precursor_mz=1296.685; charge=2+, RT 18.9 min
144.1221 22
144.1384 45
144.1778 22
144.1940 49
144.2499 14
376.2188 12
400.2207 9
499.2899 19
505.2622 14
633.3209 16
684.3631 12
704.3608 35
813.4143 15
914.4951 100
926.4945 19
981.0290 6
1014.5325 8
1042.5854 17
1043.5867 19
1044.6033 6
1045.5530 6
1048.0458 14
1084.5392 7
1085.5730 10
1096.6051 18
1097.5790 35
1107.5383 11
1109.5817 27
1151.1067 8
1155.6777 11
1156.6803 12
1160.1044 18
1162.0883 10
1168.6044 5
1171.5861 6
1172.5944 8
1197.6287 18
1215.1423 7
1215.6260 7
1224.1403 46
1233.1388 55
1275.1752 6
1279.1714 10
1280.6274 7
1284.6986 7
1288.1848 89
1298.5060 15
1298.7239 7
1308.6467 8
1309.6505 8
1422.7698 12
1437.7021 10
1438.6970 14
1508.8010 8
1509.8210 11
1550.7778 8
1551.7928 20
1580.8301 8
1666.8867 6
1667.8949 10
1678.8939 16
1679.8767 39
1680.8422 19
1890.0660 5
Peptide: KAAEVGQELSASHELKPIAQETQK
Certainty: 99%
Competing matches: nothing close
Calculated mass: 2591.3555 Da | Species: Akkermansia muciniphila | Precursor neutral mass: 2591.355 Da | Order not fixed by the main ion series: K1-E4, G6-Q7, S10-A11, P17-I18, T22-K24
Interpreted peaks:
- y3, 376.22
- b4, 400.22
- b5, 499.29
- y4, 505.26
- y5, 633.32
- b7, 684.36
- y6, 704.36
- b8, 813.41
- y8, 914.50
- b9, 926.49
- y9, 1042.59
- y9 13C, 1043.59
- b22-NH3^2, 1151.11
- y10, 1155.68
- y10 13C, 1156.68
- b12, 1171.59
- b12 13C, 1172.59
- b23-NH3^2, 1215.14
- y23-NH3^2, 1224.14
- y11, 1284.70
- precursor-NH3^2, 1288.18
- b13, 1308.65
- b13 13C, 1309.65
- b14, 1437.70
- b14 13C, 1438.70
- y13, 1508.80
- b15, 1550.78
- y15, 1666.89
- y15 13C, 1667.89
- b16, 1678.89

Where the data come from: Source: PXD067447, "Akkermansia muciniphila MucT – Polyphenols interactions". Sample organism: Akkermansia muciniphila ATCC BAA-835. Experimental condition: strain: MucT (ATCC BAA-835); material: cells; medium: basal medium; treatment: vehicle control; time: 21 h. Protein cleavage by trypsin. The measurements used Orbitrap Exploris 480 as the mass spectrometer and HCD for fragmentation.